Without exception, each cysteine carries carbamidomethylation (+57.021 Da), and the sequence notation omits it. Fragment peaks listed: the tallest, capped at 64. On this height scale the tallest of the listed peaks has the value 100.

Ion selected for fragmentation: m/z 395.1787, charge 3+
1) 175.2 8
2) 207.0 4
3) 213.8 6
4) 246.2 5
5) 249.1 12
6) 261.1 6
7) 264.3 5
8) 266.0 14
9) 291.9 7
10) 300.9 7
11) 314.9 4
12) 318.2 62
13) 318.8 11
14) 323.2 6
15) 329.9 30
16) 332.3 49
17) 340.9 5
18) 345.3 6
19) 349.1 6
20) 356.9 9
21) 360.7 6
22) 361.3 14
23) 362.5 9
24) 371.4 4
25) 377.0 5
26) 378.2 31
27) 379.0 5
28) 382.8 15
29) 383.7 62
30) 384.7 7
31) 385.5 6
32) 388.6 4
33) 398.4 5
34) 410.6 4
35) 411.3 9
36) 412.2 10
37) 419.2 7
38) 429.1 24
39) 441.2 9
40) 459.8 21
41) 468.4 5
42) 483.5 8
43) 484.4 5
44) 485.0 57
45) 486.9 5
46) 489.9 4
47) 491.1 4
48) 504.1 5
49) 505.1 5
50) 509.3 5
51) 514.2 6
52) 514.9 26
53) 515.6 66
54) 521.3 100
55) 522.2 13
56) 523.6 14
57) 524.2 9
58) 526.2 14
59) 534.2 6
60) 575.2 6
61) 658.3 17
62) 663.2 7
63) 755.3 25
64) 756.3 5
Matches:
* HQYPHCWR [high, 99%]
Mods: only the fixed ones
Formula: C53H70N18O12S
Calculated monoisotopic mass: 1182.5141 Da
Mass error: +0.1 ppm
Intensity explained: 45%
Backbone bonds with an ion: 7 of 7
Stretches of unproven order: none
Explained peaks:
y1 175.2
y2 361.3
y3 521.3
y4 658.3
y4++ 329.9
y5 755.3
y5++ 378.2
y6++ 459.8
y7++ 523.6
b2 266.0
b3 429.1
b4 526.2
b5 663.2
b5++ 332.3
b2-NH3 249.1
b3-H2O 411.3
b6++ or b3-NH3 412.2
y3 isotope 522.2
y5 isotope 756.3

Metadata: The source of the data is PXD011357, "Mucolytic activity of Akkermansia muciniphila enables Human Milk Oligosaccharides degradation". Source species: Akkermansia muciniphila ATCC BAA-835. Sample details: strain: Muc T (ATCC BAA-835); material: cells; genotype: wild type; medium: basal medium with 0.5% purified mucin; time: 15 h. The peptides come from proteins digested with trypsin. MS2 spectra: CID, acquired on LTQ Orbitrap. Fragment tolerance: 0.5 m/z.